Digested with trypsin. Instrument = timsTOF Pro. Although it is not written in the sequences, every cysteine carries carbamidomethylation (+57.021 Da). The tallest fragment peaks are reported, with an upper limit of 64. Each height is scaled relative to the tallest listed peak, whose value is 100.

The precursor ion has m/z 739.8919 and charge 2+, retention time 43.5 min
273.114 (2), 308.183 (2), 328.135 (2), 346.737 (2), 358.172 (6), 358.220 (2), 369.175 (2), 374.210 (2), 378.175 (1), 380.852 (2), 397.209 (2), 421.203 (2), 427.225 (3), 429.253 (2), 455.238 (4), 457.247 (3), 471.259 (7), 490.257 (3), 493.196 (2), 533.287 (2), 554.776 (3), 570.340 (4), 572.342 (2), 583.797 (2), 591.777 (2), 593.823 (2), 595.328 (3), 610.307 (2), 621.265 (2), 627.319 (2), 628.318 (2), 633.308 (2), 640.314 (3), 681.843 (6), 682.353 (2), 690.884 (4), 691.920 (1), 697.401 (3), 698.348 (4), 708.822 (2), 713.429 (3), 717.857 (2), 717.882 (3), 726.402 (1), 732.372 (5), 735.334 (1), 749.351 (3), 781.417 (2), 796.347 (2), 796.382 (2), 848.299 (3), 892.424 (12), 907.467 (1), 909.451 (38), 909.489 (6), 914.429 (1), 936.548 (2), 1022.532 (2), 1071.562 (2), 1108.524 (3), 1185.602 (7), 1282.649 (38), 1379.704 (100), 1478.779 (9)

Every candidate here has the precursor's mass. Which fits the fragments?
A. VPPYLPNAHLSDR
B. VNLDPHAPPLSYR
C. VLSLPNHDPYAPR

A, i.e. VPPYLPNAHLSDR. Matches (b and y ions) = 13 for A, 1 for B and 1 for C.

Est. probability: 0.99
Ions assigned:
PPY internal	358.172
y8^2	455.238
b4	457.247
PPYL internal	471.259
y4	490.257
b5	570.340
b11^2	595.328
y5	627.319
y11-17^2	633.308
y12-17^2	681.843
PPYLPN internal	682.353
y6	698.348
b7	781.417
y8-17	892.424
y8	909.451
y9	1022.532
y10	1185.602
y11	1282.649
y12	1379.704
precursor	1478.779